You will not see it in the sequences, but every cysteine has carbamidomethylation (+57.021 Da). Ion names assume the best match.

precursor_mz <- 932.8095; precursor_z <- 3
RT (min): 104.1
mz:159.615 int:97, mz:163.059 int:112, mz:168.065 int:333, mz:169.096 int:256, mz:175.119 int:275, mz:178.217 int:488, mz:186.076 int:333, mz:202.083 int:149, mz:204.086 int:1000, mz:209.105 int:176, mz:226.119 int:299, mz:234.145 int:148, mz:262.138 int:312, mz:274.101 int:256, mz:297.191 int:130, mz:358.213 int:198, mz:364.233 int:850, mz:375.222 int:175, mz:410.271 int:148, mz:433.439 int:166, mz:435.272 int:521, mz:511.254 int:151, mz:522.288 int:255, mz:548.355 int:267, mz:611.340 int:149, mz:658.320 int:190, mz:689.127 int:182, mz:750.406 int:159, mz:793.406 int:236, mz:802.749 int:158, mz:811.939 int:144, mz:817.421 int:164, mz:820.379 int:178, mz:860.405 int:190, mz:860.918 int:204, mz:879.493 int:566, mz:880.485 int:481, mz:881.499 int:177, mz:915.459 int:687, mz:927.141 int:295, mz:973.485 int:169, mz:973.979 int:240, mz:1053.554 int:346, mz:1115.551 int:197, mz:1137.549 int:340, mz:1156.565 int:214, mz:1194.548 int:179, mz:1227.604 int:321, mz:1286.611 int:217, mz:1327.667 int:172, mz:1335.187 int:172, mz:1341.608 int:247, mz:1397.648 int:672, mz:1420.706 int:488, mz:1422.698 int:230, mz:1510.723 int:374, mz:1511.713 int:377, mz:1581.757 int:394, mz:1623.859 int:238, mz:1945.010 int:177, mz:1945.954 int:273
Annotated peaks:
- y(2) +DK, 262.138
- y(3) +L, 375.222
- y(4) +F, 522.288
- y(7) +PFL, 879.493
- y(11), 1420.706
- b(3) +KPA, 297.191
- b(4) +L, 410.271
- b(9), 881.499
- p-17^3, 927.141
Top hit: KPALTAIEGTAHGEPCHFPFLFLDK
Match confidence: 90%
PTMs: only the fixed ones | Chemical formula: C130H194N32O35S | Theoretical neutral mass: 2795.4105 Da | Mass error: -1.4 ppm | Share of listed intensity explained: 15% | Backbone bonds with an ion: 8 of 24 | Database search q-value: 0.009 | Measured neutral mass: 2795.407 Da | Stretches of unproven order: K1-A3, T5-G9, T10-E14, P15-F18, P19-L21, D24-K25

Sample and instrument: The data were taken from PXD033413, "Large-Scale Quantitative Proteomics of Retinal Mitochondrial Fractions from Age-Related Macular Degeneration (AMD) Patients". The analysed material came from Homo sapiens. The sample: material: retinal pigment epithelium, organelle-enriched fraction; clinical group: early AMD (Minnesota Grading System stage 2). Proteins were digested with trypsin. Acquired on Orbitrap Fusion Lumos.